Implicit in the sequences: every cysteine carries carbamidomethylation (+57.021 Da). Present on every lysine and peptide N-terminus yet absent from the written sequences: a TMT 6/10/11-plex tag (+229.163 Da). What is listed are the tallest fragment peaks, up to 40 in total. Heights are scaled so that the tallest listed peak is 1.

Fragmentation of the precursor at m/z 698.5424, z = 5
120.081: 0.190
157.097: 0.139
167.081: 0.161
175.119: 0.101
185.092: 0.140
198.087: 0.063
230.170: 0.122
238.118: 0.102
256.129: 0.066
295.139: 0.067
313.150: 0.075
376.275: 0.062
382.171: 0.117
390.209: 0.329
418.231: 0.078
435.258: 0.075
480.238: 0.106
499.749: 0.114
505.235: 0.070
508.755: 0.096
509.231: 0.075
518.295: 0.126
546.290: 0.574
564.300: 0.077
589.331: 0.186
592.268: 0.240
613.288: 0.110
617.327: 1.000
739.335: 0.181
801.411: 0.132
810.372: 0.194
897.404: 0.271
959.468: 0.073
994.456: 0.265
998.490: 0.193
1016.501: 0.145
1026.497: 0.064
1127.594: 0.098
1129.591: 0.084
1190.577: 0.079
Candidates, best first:
- MGQAPSQSLLPPAQDQPRS(ph)PVPSAFSDQSR 99%
Mods: phosphorylation on S19
Calculated monoisotopic mass: 3487.6758 Da
Precursor mass error: -0.1 ppm
Bonds covered: 15 of 29
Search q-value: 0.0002
From protein: Serine/arginine repetitive matrix protein 2 (SRRM2, Q9UQ35)
Order not shown by the fragments: M1-G2, P5-S6, Q7-S8, L10-S19, P20-V21, Q28-S29
Ions assigned: 175.12 [y1], 390.21 [y3], 505.24 [y4], 592.27 [y5], 739.34 [y6], 810.37 [y7], 897.40 [y8], 994.46 [y9], 1190.58 [y11], 418.23 [b2], 546.29 [b3], 617.33 [b4], 801.41 [b6], 1016.50 [b8], 1129.59 [b9], 1026.50 [y19-H3PO4++], 998.49 [b8-H2O], 518.30 [a3], 589.33 [a4], 157.10 [PS-CO internal], 167.08 [PS-H2O internal], 185.09 [PS internal], 238.12 [APS-H2O internal], 256.13 [APS internal], 295.14 [PSQ-H2O internal], 313.15 [PSQ internal], 509.23 [PPAQD internal], 120.08 [imm F], 230.17 [intact tag]

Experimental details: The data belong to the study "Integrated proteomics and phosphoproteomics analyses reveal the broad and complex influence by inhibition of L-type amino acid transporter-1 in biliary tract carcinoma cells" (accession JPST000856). This one is from Homo sapiens. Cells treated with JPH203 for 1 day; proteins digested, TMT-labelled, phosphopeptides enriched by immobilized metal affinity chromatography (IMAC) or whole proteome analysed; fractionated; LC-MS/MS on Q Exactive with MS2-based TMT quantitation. Recorded for this sample: strain: KKU-213; material: biliary tract cancer cells; extract: IMAC phosphopeptide enrichment. Cleaved with trypsin. Instrument of acquisition: Q Exactive.